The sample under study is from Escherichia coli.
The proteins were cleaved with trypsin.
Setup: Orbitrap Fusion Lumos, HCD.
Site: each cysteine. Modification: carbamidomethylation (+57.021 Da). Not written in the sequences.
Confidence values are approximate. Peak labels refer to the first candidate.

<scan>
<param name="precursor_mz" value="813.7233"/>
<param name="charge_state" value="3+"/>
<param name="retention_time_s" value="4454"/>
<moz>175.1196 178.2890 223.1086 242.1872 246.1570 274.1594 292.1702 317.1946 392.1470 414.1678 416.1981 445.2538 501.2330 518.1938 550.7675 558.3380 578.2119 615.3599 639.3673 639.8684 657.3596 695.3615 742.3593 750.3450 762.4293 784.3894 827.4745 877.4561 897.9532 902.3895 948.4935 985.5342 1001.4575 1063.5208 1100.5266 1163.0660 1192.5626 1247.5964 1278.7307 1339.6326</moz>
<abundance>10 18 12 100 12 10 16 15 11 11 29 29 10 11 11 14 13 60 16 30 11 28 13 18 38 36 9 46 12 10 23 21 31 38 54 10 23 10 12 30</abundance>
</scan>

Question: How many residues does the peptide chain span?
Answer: 22 amino acid residues.

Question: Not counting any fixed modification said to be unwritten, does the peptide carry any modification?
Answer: Negative.

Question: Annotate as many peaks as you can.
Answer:
175.12	y1
246.16	y2
317.19	y3
392.15	int. FED
416.20	b4
445.25	y4
558.34	y5
615.36	y6
742.36	b7
762.43	y7
877.46	y8
902.39	b8
948.49	y9
1001.46	b9
1063.52	y10
1100.53	b10
1192.56	y11
1247.60	b11
1339.63	y12

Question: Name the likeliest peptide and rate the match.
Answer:
#1 MGVQPTQCVVFEDADFGIQAAR - 0.99

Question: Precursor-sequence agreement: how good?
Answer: Error in ppm: +5.0 (calculated m/z 813.7192).